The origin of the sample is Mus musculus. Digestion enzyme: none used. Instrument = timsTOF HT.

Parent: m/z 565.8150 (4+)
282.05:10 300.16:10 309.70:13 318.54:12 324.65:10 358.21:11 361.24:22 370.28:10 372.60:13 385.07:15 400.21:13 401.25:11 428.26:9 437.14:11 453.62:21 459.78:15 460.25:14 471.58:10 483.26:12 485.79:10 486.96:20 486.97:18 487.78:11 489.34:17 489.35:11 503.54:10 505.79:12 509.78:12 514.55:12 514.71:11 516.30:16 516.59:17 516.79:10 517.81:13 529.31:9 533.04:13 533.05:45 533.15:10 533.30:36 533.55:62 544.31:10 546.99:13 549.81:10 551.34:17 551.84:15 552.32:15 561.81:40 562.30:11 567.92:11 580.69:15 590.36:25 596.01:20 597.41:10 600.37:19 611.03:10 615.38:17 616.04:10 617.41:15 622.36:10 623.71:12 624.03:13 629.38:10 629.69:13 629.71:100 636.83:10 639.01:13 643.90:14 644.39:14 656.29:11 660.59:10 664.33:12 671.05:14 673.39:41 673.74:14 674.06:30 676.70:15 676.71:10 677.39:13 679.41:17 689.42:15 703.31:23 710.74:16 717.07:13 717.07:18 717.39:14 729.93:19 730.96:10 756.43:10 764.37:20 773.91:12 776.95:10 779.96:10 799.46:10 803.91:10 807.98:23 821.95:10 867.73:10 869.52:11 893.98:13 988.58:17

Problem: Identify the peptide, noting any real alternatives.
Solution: [Acetyl]-AEMGSKGVTAGKIASNVQKKLT
Probability correct: 0.98

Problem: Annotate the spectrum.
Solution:
  361.24 y3
  489.34 y4
  617.41 y5
  988.58 y9
  551.34 y10++
  615.38 y11++
  643.90 y12++
  679.41 y13++
  729.93 y14++
  486.96 y14+++
  807.98 y16++
  629.71 y19+++
  673.39 y20+++
  703.31 b7
  636.83 b13++
  676.70 b20+++
  600.37 y5-NH3
  485.79 y9-H2O++
  799.46 y16-NH3++
  764.37 b16-NH3++
  358.21 internal-TAGK
  370.28 internal-KKL

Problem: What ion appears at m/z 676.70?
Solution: The ion at m/z 676.70 is b20+++, corresponding to the first 20 residues (AEMGSKGVTAGKIASNVQKK), charge 3+.

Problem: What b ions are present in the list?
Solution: b7, b13 and b20.